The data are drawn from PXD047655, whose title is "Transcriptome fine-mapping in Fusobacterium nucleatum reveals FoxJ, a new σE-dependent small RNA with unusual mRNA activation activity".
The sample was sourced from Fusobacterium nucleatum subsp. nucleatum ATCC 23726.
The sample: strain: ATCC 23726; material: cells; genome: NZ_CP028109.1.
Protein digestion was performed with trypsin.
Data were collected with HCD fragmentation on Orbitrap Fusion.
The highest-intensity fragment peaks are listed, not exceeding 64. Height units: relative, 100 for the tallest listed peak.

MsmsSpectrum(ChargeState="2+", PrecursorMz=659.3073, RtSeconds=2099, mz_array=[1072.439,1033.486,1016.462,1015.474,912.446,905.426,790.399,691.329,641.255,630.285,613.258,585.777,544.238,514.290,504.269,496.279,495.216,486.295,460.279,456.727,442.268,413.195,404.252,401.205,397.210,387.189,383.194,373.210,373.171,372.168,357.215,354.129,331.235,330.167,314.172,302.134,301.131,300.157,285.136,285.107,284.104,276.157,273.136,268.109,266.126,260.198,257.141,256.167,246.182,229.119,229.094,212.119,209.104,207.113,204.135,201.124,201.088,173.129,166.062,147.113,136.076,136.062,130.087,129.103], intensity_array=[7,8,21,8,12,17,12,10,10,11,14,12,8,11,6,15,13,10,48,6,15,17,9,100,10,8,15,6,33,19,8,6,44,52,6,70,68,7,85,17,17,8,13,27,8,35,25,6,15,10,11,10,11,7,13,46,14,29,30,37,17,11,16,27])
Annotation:
* 147.113 = y1 +K
* 246.182 = y2 +V
* 691.329 = y6
* 790.399 = y7 +V
* 905.426 = y8 +N[Deamidated]
* 1033.486 = y9 +Q
* 585.777 = y10^2+ +H
* 285.136 = b2 +FH
* 413.195 = b3 +Q
* 1072.439 = b9
* 129.103 = y1-H2O
* 130.087 = y1-NH3
* 357.215 = y3-H2O
* 387.189 = y7-NH3^2+
* 1015.474 = y9-H2O
* 1016.462 = y9-NH3
* 257.141 = a2
Sequence: FHQN[Deamidated]VNSDEVK (confidence 0.99)
Calculated mass: 1316.5997 Da
Error: +0.3 ppm
Backbone bonds with an ion: 7 of 10
Neutral mass: 1316.600 Da